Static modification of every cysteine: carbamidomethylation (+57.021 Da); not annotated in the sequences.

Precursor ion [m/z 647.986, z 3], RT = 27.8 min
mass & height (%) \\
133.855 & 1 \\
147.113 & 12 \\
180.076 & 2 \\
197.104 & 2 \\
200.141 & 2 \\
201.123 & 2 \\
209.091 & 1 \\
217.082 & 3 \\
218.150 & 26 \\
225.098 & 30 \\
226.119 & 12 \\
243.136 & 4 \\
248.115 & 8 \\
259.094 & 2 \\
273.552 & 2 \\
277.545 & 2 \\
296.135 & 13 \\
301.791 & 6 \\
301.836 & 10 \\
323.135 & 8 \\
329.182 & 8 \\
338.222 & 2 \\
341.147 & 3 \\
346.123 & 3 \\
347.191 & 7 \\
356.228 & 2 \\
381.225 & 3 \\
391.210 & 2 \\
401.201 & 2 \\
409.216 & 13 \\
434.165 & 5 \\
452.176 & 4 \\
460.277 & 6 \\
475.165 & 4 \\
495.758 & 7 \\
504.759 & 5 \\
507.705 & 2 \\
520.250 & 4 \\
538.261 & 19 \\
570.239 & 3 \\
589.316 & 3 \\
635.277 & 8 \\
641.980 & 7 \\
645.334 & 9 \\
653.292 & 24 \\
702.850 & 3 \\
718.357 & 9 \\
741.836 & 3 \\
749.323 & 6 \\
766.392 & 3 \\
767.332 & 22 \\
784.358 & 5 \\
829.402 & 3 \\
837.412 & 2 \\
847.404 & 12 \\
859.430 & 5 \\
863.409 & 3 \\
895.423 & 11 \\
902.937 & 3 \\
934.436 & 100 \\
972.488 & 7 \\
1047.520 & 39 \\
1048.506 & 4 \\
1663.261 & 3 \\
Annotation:
934.436	y8
1047.520	y9
225.098	b2
218.150	y2
653.292	b6
767.332	b7
538.261	b5
296.135	b3
409.216	b4
847.404	y7
147.113	y1
895.423	b8
645.334	y11²⁺
718.357	y6
635.277	b6-H2O
329.182	y3-H2O
495.758	b9-H2O²⁺
641.980	precursor-H2O³⁺
347.191	y3
460.277	y4
749.323	b7-H2O
504.759	b9²⁺
859.430	y15²⁺
520.250	b5-H2O
475.165	internal SEEE
243.136	internal LE
741.836	b13²⁺
589.316	y5
902.937	y16²⁺
702.850	y12²⁺
346.123	internal SEE
217.082	internal SE
829.402	y7-H2O
381.225	a4
391.210	b4-H2O
197.104	a2
259.094	internal EE
356.228	internal NKL
200.141	y2-H2O
401.201	internal SALE
201.123	y2-NH3
Proposed sequence: HSALEN[+0.9840]NKLSEEELEAK (confident)
Matched intensity: 82%; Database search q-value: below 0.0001; From protein: Glutathione S-transferase (SMACR_04477, A0A8S9A1Q6); Observed mass: 1940.936 Da; Stretches of unproven order: none

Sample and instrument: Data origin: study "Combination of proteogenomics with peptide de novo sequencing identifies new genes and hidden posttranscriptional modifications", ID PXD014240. The sample analysed here came from Sordaria macrospora. Conditions of this sample: strain: R19027 (wild type); genotype: wild type; genome: PRJNA391581; material: mycelium; time: 7 days; medium: BMM liquid medium; method: trypsin digestion, pH 8. Protein digestion was performed with trypsin.